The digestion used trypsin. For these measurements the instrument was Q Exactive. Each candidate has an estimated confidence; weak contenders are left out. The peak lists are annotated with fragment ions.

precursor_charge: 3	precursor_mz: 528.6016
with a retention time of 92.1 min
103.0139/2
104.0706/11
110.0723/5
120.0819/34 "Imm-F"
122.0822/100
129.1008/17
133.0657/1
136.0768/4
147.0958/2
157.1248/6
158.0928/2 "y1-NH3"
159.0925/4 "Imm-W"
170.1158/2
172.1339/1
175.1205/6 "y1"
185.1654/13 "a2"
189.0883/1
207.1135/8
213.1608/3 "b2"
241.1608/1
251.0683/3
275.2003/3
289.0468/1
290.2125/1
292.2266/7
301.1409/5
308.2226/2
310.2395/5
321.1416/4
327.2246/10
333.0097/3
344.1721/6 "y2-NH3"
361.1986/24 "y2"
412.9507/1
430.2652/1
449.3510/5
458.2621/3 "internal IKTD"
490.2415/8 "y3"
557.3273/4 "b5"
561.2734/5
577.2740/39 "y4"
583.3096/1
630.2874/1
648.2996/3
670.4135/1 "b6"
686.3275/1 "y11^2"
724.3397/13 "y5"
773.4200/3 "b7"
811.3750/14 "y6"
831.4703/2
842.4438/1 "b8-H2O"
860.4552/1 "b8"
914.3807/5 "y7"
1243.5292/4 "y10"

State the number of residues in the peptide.
It contains 13 residues.

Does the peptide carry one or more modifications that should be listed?
Nope.

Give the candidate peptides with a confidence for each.
VIKTDLCSFSEWR
Estimated probability: 99%
Alternatives: none

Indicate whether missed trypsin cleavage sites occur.
Missed sites: 1, after K3.

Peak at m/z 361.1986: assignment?
The ion at m/z 361.1986 is y2, corresponding to the last 2 residues (WR), charge 1+.

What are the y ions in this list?
y1, y2, y3, y4, y5, y6, y7, y10 and y11.

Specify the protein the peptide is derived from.
Large ribosomal subunit protein eL24-related N-terminal domain-containing protein (GSPATT00038066001, A0CFQ8), residues 2 to 14 (other genes whose proteins hold it: 6).